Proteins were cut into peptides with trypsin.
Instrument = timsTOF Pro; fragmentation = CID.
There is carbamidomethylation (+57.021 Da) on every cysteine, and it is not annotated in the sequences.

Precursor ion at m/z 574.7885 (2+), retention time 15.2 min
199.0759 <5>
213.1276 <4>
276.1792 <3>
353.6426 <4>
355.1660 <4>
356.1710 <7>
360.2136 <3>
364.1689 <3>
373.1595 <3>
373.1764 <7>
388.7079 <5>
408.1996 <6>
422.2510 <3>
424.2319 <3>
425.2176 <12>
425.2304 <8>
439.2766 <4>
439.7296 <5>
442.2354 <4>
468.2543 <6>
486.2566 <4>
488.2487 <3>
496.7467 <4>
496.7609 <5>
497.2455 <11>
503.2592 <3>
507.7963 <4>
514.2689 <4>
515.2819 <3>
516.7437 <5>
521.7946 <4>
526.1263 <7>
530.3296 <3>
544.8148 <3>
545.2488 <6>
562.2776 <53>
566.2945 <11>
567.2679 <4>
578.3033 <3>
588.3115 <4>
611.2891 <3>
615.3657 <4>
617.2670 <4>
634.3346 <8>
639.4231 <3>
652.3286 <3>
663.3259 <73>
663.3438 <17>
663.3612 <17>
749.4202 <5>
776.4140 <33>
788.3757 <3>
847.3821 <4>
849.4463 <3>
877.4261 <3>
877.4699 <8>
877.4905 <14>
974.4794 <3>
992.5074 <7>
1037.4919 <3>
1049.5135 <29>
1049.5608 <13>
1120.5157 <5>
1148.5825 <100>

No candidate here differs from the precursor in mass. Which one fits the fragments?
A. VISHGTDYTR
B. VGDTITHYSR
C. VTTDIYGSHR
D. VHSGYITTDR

Candidate B, VGDTITHYSR.

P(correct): 99%
Peak labels: 355.17 (b4-H2O); 373.18 (b4); 388.71 (y6^2); 425.22 (y3); 468.25 (b5-H2O); 486.26 (b5); 496.75 (y8^2); 516.74 (y9-NH3^2); 545.25 (y4-NH3); 562.28 (y4); 663.33 (y5); 776.41 (y6); 877.47 (y7); 974.48 (y8-H2O); 1049.51 (y9); 1148.58 (parent)